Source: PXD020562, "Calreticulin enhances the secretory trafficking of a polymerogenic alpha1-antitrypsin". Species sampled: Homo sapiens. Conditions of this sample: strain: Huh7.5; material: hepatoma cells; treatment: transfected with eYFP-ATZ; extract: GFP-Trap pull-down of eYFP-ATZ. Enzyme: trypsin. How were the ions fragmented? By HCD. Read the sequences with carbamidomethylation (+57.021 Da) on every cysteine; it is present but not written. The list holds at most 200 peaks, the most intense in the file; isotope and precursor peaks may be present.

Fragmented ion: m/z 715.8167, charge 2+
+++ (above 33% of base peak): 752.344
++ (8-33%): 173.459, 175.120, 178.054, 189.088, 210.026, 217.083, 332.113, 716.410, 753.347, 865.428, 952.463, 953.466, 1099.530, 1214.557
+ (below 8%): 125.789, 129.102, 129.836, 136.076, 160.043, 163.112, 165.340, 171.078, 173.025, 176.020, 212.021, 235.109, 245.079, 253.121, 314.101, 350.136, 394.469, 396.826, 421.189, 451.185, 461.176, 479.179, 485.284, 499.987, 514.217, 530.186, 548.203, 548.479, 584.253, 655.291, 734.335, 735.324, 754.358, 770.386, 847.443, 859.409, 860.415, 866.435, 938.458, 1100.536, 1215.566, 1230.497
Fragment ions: 175.120 [y1+], 421.189 [y3+], 584.253 [y4+], 655.291 [y5+], 752.344 [y6+], 865.428 [y7+], 952.463 [y8+], 1099.530 [y9+], 1214.557 [y10+], 217.083 [b2+], 332.113 [b3+], 479.179 [b4+], 734.335 [y6-H2O+], 735.324 [y6-NH3+], 314.101 [b3-H2O+], 548.203 [b5-H2O+], 189.088 [a2+], 451.185 [a4+], 235.109 [FS internal], 245.079 [ED internal], 350.136 [DFS internal], 136.076 [imm. Y], 753.347 [y6+ iso1], 866.435 [y7+ iso1], 953.466 [y8+ iso1], 1100.536 [y9+ iso1], 1215.566 [y10+ iso1]
Sequences that fit:
#1 SEDFSLPAYMDR (confidence 99%)
Chemical formula: C62H91N15O22S
Monoisotopic mass: 1429.6184 Da
Intensity explained: 74%
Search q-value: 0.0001
From protein: Cytochrome c oxidase subunit 4 isoform 1, mitochondrial (COX4I1, P13073)
Protein's organism: Homo sapiens
Precursor neutral mass: 1429.619 Da
Residues whose order the peaks leave open: S1-E2, M10-D11